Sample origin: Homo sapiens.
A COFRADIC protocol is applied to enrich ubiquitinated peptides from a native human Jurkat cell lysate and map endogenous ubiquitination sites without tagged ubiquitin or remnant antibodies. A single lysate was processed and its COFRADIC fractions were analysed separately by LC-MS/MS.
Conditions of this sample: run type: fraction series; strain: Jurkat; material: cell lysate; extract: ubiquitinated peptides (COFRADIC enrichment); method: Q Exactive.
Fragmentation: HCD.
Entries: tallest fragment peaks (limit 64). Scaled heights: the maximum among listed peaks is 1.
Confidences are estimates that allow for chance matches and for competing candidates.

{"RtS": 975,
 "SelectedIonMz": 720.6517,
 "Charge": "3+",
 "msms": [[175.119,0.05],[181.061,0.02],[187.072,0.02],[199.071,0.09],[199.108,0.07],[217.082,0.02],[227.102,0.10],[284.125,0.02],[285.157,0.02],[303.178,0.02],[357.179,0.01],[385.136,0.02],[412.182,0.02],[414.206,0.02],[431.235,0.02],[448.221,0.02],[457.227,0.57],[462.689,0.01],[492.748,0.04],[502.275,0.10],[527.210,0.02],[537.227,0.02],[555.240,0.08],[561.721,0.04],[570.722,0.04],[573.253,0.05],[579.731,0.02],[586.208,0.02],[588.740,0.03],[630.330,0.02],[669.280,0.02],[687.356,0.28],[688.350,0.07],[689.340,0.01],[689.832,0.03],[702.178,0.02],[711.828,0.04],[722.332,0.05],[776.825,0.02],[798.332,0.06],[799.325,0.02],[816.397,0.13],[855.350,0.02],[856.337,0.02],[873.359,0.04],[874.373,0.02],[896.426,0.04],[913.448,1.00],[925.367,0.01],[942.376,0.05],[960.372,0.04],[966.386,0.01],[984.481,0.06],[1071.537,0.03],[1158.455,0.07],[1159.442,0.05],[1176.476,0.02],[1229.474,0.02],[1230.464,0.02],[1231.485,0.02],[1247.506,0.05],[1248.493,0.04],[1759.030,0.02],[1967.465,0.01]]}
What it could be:
  [+42.0106]-ESGEKNEGSESAPEGQAQQR: 65%
  ESGEK[+42.0106]NEGSESAPEGQAQQR: 30%
The fragments leave the site open.
Protein: Y-box-binding protein 1 (YBX1, P67809)
Assignments (first sequence): {"175.119": "y(1)", "187.072": "int(GE)", "199.071": "int(SE-H2O)", "199.108": "int(PE-CO)", "217.082": "int(SE)", "227.102": "int(PE)", "284.125": "int(PEG)", "303.178": "y(2)", "412.182": "int(PEGQ)", "414.206": "y(3)-NH3", "431.235": "y(3)", "448.221": "y(8)-H2O++", "457.227": "y(8)++", "492.748": "y(9)++", "502.275": "y(4)", "555.240": "b(5)-H2O", "573.253": "b(5)", "579.731": "b(11)-H2O++", "588.740": "b(11)++", "630.330": "y(5)", "669.280": "b(6)-H2O", "687.356": "y(6)", "798.332": "b(7)-H2O", "799.325": "b(7)-NH3", "816.397": "y(7)", "855.350": "b(8)-H2O", "856.337": "b(8)-NH3", "873.359": "b(8)", "896.426": "y(8)-NH3", "913.448": "y(8)", "942.376": "b(9)-H2O", "984.481": "y(9)", "1071.537": "y(10)", "1158.455": "b(11)-H2O", "1159.442": "b(11)-NH3", "1176.476": "b(11)", "1229.474": "b(12)-H2O", "1230.464": "b(12)-NH3", "1247.506": "b(12)"}